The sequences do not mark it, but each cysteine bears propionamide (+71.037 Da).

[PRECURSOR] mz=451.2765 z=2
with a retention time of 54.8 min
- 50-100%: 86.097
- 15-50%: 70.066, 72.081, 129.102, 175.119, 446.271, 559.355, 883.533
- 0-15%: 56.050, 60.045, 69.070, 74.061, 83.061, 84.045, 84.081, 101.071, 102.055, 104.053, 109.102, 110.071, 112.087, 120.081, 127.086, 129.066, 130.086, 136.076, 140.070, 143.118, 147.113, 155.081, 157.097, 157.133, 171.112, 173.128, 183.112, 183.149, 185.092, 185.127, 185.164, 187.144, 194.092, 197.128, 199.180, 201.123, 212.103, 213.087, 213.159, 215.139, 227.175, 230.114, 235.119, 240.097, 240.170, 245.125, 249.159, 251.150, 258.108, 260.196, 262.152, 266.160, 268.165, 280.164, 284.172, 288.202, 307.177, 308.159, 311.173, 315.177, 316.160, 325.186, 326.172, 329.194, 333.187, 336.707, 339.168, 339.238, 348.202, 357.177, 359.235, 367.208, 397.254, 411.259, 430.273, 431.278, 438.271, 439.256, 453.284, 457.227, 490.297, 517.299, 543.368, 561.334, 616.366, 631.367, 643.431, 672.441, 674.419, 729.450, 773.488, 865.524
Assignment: QTLLLASR
How sure: confident
PTMs: none; Chemical formula: C39H72N12O12; Calculated monoisotopic mass: 900.5393 Da; Error: -0.9 ppm; Matched intensity: 41%; Bonds covered: 7 of 7; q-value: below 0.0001; Taxon: Homo sapiens; Observed mass: 900.538 Da; Order taken from the database: none
Labelled peaks: [(60.045, "immonium S"), (74.061, "immonium T"), (84.045, "immonium Q-NH3"), (86.097, "immonium L/I"), (101.071, "a1"), (112.087, "immonium R-NH3"), (175.119, "y1"), (212.103, "b2-H2O"), (213.087, "b2-NH3"), (230.114, "b2"), (245.125, "y2-NH3"), (262.152, "y2"), (315.177, "y3-H2O"), (316.160, "y3-NH3"), (325.186, "b3-H2O"), (326.172, "b3-NH3"), (333.187, "y3"), (438.271, "b4-H2O"), (439.256, "b4-NH3"), (446.271, "y4"), (559.355, "y5"), (672.441, "y6"), (773.488, "y7")]

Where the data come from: Sample organism: Homo sapiens. Sample details: strain: SH-SY5Y; material: cell lysate tryptic digest (pooled, untreated cells); treatment: none (unconverted control digest); dose: none. The proteins were cleaved with trypsin. Instrument for these spectra: Q Exactive.